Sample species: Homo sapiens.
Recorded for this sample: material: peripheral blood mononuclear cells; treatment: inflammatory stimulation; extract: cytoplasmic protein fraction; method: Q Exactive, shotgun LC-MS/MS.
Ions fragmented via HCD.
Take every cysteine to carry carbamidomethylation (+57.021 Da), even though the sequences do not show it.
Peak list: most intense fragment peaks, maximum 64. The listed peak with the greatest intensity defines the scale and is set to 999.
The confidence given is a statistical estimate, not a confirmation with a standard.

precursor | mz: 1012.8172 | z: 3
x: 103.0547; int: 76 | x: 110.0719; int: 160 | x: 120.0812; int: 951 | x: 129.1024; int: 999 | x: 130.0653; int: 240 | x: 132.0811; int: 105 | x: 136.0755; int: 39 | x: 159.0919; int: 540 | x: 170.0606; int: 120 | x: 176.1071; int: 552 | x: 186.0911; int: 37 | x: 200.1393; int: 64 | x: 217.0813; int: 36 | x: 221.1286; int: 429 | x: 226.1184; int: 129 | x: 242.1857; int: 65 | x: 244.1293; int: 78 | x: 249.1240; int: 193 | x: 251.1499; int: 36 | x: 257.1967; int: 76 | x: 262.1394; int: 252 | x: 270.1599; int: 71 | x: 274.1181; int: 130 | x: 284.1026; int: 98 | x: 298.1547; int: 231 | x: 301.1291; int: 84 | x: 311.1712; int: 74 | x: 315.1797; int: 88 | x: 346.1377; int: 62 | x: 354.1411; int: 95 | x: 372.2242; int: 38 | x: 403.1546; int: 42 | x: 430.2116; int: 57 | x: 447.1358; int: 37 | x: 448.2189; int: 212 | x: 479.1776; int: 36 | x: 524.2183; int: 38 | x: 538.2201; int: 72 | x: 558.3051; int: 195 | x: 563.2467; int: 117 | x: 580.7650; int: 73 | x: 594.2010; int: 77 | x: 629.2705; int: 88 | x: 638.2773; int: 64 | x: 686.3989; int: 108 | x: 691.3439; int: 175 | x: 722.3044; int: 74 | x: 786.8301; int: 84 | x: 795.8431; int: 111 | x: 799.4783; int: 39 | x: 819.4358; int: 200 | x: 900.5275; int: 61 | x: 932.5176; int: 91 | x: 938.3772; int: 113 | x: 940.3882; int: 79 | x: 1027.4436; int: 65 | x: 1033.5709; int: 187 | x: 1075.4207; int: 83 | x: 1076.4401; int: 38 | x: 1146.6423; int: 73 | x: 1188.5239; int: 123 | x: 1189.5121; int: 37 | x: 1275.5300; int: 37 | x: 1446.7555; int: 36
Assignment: FTDDDKTDHLSWEWNLTIKKDWKD (prob. 99%)
PTMs: none
Elemental formula: C138H198N34O44
Protein: Rho GDP-dissociation inhibitor 1 (ARHGDIA, P52565)
Residues: 181-204
Residues the ladder does not order: F1-T2, T7-D8, W12-E13, W14-N15, K23-D24
Ion assignments:
110.0719: H immonium
120.0812: F immonium
159.0919: W immonium
217.0813: internal TD
221.1286: a2
242.1857: internal IK
244.1293: y2-H2O
249.1240: b2
251.1499: internal HL
257.1967: internal KK
262.1394: y2
274.1181: internal SW
301.1291: internal WN
315.1797: internal WK
346.1377: b3-H2O
354.1411: internal TDH
372.2242: internal KKD
430.2116: y3-H2O
447.1358: internal TDDD
448.2189: y3
479.1776: b4
538.2201: b9^2
558.3051: internal KKDW
563.2467: y4
594.2010: b5
629.2705: b11-H2O^2
638.2773: b11^2
691.3439: y5
722.3044: b6
786.8301: b13-H2O^2
795.8431: b13^2
819.4358: y6
932.5176: y7
938.3772: b8
1033.5709: y8
1075.4207: b9
1146.6423: y9
1188.5239: b10
1275.5300: b11
1446.7555: y11